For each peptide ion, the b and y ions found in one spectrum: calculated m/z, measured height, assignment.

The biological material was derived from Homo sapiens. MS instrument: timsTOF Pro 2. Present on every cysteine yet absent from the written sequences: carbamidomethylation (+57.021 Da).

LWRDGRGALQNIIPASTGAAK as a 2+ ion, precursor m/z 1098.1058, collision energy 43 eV
571.299:8315 [b4]
702.378:5620 [y8]
815.462:9999 [y9]
1380.750:2472 [b12]
1493.834:2585 [b13]

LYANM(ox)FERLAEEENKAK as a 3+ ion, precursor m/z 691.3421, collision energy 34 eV
277.155:7045 [b2]
346.245:5000 [y3]
348.192:5122 [b3]
521.245:6684 [b8^2]
577.787:5000 [b9^2]
613.305:9999 [b10^2]
718.373:3796 [y6]
732.378:6928 [y12^2]
847.416:6747 [y7]
862.917:5903 [y14^2]
898.436:7709 [y15^2]
918.453:4338 [y8]
963.457:3432 [b16^2]
979.967:6865 [y16^2]

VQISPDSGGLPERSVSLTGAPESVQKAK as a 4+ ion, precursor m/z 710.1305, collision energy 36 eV
228.134:9999 [b2]
341.218:1443 [b3]
428.250:5336 [b4]
443.753:5722 [y8^2]
479.272:3606 [y9^2]
573.372:6201 [y5]
658.364:5385 [y13^2]
660.404:4182 [y6]
727.362:3364 [b7]
886.499:2932 [y8]
942.513:1250 [y18^2]
976.508:4614 [b20^2]
999.055:6059 [y19^2]
1014.558:4038 [y10]
1027.566:3989 [y20^2]
1056.076:5864 [y21^2]
1099.592:3510 [y22^2]
1115.605:3364 [y11]
1182.606:3654 [b24^2]
1205.632:4182 [y24^2]
1501.822:3029 [y15]

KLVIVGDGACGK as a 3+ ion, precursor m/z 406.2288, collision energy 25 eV
364.165:8222 [y3]
435.202:6269 [y4]
454.339:9999 [b4]
492.223:9408 [y5]
607.250:7201 [y6]
664.272:5336 [y7]

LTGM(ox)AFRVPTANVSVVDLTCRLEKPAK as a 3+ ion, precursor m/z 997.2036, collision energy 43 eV
315.203:1810 [y3]
443.298:9999 [y4]
608.348:5605 [y10^2]
944.503:6982 [b18^2]
1049.570:6035 [y19^2]
1274.156:7587 [b23^2]
1338.204:7070 [b24^2]

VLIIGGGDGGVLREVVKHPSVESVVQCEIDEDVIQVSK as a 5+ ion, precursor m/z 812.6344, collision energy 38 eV
213.160:7499 [b2]
326.244:3784 [b3]
333.213:5268 [y3]
439.328:5947 [b4]
461.272:9325 [y4]
496.349:5610 [b5]
574.356:9999 [y5]
673.424:6420 [y6]
788.451:4729 [y7]
917.494:4257 [y8]
1032.521:6552 [y9]
1130.554:4931 [y20^2]
1145.605:3918 [y10]
1150.142:4865 [b23^2]
1199.676:4663 [b24^2]
1249.210:5541 [b25^2]
1274.647:3242 [y11]
1313.240:3108 [b26^2]
1562.737:4323 [y13]

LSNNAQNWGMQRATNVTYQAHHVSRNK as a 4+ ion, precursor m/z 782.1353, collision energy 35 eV
315.166:7577 [b3]
370.712:8280 [y6^2]
429.209:6367 [b4]
439.241:6113 [y7^2]
500.246:5288 [b5]
504.289:6879 [y4]
603.357:7006 [y5]
620.321:9999 [y10^2]
628.305:5795 [b6]
740.416:4904 [y6]
742.348:3820 [b7]
777.400:5414 [y13^2]
786.870:7323 [b14^2]
877.475:6113 [y7]
928.427:2102 [b8]
948.512:5097 [y8]
1125.029:4650 [b20^2]

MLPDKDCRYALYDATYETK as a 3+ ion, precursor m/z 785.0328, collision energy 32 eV
245.132:2075 [b2]
377.203:1593 [y3]
457.212:734 [b4]
508.736:2326 [b8^2]
540.266:608 [y4]
585.307:2180 [b5]
590.268:2431 [b9^2]
625.786:1656 [b10^2]
641.314:2766 [y5]
682.328:3208 [b11^2]
700.333:3628 [b6]
712.351:2180 [y6]
747.367:1970 [y12^2]
763.860:1321 [b12^2]
821.374:944 [b13^2]
827.378:6498 [y7]
827.383:4506 [y13^2]
884.896:1383 [y14^2]
907.416:1636 [b15^2]
948.943:1341 [y15^2]
988.948:1949 [b16^2]
990.441:1237 [y8]
1006.457:2243 [y16^2]
1053.469:2221 [b17^2]
1054.983:9999 [y17^2]
1103.526:1824 [y9]
1103.993:2285 [b18^2]
1111.525:2514 [y18^2]
1179.529:1111 [b9]
1250.566:734 [b10]
1337.626:650 [y11]
1526.713:985 [b12]

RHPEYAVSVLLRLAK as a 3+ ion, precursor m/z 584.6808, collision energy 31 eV
218.150:1459 [y2]
294.167:3025 [b2]
342.167:3969 [b5^2]
357.255:3413 [y6^2]
377.685:7704 [b6^2]
406.789:1459 [y7^2]
427.219:5000 [b7^2]
450.305:5966 [y8^2]
470.735:4184 [b8^2]
487.335:2768 [y4]
499.840:2296 [y9^2]
520.263:4013 [b4]
520.270:3347 [b9^2]
535.358:1030 [y10^2]
600.419:1888 [y5]
683.326:965 [b5]
711.404:1288 [b12^2]
713.503:9999 [y6]
729.938:408 [y13^2]
754.363:3476 [b6]
767.946:3305 [b13^2]
803.465:1931 [b14^2]
812.572:2489 [y7]
853.432:3413 [b7]
899.604:3413 [y8]
940.464:3840 [b8]
998.672:1866 [y9]
1039.532:944 [b9]
1069.709:2168 [y10]
1232.772:1180 [y11]

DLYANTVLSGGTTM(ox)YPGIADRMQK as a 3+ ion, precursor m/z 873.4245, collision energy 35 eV
229.118:1717 [b2]
374.692:2413 [y6^2]
392.182:5746 [b3]
463.219:1881 [b4]
508.271:2925 [y9^2]
577.262:1902 [b5]
589.803:1677 [y10^2]
677.340:2331 [y5]
678.309:2229 [b6]
713.844:2044 [y12^2]
748.377:1942 [y6]
764.368:1799 [y13^2]
777.378:1084 [b7]
792.879:2086 [y14^2]
821.390:2229 [y15^2]
864.906:5580 [y16^2]
890.462:2168 [b8]
918.483:1369 [y8]
921.448:9999 [y17^2]
970.982:5029 [y18^2]
977.494:2352 [b9]
1015.535:552 [y9]
1021.506:2453 [y19^2]
1078.527:3005 [y20^2]
1107.031:2107 [b21^2]
1114.046:1778 [y21^2]
1195.578:1533 [y22^2]
1603.731:1697 [b15]

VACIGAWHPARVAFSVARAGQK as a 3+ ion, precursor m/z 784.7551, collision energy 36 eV
331.143:7299 [b3]
365.222:1853 [y7^2]
403.230:1470 [y4]
444.228:3083 [b4]
501.249:942 [b5]
517.791:1598 [y10^2]
572.286:2954 [b6]
610.311:2763 [b11^2]
630.368:1629 [y6]
645.375:2700 [y12^2]
659.846:1470 [b12^2]
695.364:2524 [b13^2]
729.420:9999 [y14^2]
729.437:1230 [y7]
758.365:1278 [b7]
768.898:1326 [b14^2]
797.950:2795 [y15^2]
812.414:1357 [b15^2]
816.469:1454 [y8]
861.948:1598 [b16^2]
890.990:3769 [y16^2]
895.424:5302 [b8]
926.508:1756 [y17^2]
955.019:8529 [y18^2]
963.537:2189 [y9]
975.518:1326 [b18^2]
1011.561:4201 [y19^2]
1034.574:1373 [y10]
1039.547:1709 [b20^2]
1063.514:655 [b10]
1091.576:3723 [y20^2]
1127.095:1054 [y21^2]
1133.643:687 [y11]
1389.721:591 [b13]